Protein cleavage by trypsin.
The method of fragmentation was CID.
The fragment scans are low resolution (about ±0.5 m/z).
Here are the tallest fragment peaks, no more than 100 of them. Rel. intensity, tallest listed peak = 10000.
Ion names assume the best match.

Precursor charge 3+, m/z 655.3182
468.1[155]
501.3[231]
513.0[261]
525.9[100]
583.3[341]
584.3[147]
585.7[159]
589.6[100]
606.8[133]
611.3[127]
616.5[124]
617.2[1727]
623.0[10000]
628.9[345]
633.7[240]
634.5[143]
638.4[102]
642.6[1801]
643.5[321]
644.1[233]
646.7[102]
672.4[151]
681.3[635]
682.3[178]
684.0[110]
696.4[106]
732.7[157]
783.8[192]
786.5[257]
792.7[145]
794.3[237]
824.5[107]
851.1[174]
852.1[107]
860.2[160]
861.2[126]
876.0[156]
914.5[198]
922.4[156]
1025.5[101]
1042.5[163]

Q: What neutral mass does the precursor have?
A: Computed: 1962.933 Da. Method: (m/z − 1.00728) × 3.

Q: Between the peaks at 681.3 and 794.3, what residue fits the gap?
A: Delta = 113.0; match: leucine or isoleucine (L/I) (residue mass 113.1).

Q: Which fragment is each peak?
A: 501.3 is y5+, 786.5 is y8+, 642.6 is y12++, 681.3 is b6+, 794.3 is b7+, 513.0 is y10-H2O++, 583.3 is b6-H3PO4+, 623.0 is parent-H3PO4+++, 584.3 is b6-H3PO4+ M+1, 682.3 is b6+ M+1

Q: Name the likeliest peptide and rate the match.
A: RGS(ph)QGDIKQQNGNPGTVK
Estimated confidence: very strong

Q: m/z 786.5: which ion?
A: What appears at m/z 786.5 is y8+, namely the last 8 residues (NGNPGTVK), charge 1+.